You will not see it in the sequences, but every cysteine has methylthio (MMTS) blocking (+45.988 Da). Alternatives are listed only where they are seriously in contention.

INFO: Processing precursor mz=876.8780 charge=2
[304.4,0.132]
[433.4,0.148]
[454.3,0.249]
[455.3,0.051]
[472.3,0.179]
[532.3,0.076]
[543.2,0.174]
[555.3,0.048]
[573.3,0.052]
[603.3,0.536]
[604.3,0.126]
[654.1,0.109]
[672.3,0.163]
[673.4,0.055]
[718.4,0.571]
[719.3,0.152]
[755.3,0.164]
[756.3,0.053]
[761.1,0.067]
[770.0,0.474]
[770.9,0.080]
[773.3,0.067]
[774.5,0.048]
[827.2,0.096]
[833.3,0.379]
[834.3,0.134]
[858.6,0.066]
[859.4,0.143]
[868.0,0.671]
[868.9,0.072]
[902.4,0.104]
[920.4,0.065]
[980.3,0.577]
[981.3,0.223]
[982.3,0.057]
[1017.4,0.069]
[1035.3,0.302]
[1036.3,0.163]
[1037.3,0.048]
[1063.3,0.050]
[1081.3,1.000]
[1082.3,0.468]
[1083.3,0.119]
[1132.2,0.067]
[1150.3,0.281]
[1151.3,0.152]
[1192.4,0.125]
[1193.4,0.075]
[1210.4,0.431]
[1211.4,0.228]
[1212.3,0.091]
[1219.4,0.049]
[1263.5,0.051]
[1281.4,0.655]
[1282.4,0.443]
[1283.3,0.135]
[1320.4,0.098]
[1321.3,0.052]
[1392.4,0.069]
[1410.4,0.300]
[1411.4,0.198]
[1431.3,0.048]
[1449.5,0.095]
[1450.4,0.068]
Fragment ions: y_3 at 433.4, y_4 at 532.3, y_5 at 603.3, y_6 at 718.4, y_7 at 833.3, y_8 at 980.3, y_9 at 1081.3, y_10 at 1210.4, y_11 at 1281.4, y_12 at 1410.4, y_13++ at 770.0, y_14++ at 827.2, b_4 at 472.3, b_5 at 543.2, b_6 at 672.3, b_7 at 773.3, b_8 at 920.4, b_9 at 1035.3, b_10 at 1150.3, b_12 at 1320.4, b_13 at 1449.5, y_9-H2O at 1063.3, y_10-H2O at 1192.4, y_11-H2O at 1263.5, y_12-H2O at 1392.4, b_6-H2O at 654.1, b_7-H2O at 755.3, b_8-H2O at 902.4, b_9-H2O at 1017.4, b_10-H2O at 1132.2, b_13-H2O at 1431.3, precursor-H2O++ at 868.0, y_5 13C at 604.3, b_6 13C at 673.4, y_6 13C at 719.3, y_7 13C at 834.3, y_8 13C at 981.3, b_9 13C at 1036.3, y_9 13C at 1082.3, b_10 13C at 1151.3, y_10 13C at 1211.4, y_11 13C at 1282.4, b_12 13C at 1321.3, y_12 13C at 1411.4, b_13 13C at 1450.4
Sequence: [Acetyl]-GDKEAETFDDAVEER [99%]
Formula: C72H109N19O32; Calculated monoisotopic mass: 1751.7486 Da; Error: -4.1 ppm; Matched intensity: 87%; Backbone bonds with an ion: 13 of 14; Species: Bemisia tabaci; Precursor neutral mass: 1751.741 Da

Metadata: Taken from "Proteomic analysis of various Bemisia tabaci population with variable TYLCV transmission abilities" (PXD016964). The sample derives from Bemisia tabaci. Sample details: material: whole adult insects; medium: cotton seedlings. enzyme=trypsin. The data come from LTQ Orbitrap Velos. Fragments were measured at unit resolution, so match them within 0.5 m/z.